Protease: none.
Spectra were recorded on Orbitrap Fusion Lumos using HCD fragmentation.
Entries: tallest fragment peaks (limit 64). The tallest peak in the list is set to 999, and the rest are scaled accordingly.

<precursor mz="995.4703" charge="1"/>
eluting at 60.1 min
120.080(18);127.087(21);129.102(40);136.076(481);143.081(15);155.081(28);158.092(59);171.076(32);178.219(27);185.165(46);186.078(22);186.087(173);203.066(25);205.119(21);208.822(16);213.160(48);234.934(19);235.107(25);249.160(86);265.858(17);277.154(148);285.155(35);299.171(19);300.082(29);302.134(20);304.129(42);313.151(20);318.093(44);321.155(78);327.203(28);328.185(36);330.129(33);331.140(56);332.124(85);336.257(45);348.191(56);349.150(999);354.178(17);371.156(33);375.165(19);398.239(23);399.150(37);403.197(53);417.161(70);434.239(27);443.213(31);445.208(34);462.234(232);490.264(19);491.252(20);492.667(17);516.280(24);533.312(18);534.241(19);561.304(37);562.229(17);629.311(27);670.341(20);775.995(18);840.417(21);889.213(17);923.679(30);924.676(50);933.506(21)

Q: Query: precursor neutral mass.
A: Neutral mass: 994.463 Da; formula: (m/z − 1.00728) × 1.

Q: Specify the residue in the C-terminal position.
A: The residue is valine (V).

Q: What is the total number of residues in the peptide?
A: Residues: 9.

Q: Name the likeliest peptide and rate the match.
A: NAYLVDDSV [near certain]

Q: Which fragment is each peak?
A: 205.119 y2; 534.241 y5; 186.087 b2; 349.150 b3; 462.234 b4; 561.304 b5; 302.134 y3-18; 417.161 y4-18; 629.311 y6-18; 445.208 b4-17; 158.092 a2; 321.155 a3; 434.239 a4; 185.165 int(LV-28); 203.066 int(DS); 213.160 int(LV); 235.107 int(AY); 249.160 int(YL-28); 277.154 int(YL); 300.082 int(DDS-18); 318.093 int(DDS); 328.185 int(LVD); 330.129 int(VDD); 348.191 int(AYL); 443.213 int(LVDD); 491.252 int(YLVD); 136.076 imm Y

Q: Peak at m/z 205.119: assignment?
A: The signal at m/z 205.119 corresponds to y2, namely the last 2 residues (SV), charge 1+.

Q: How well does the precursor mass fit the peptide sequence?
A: Error +2.3 ppm vs. calculated m/z 995.4680.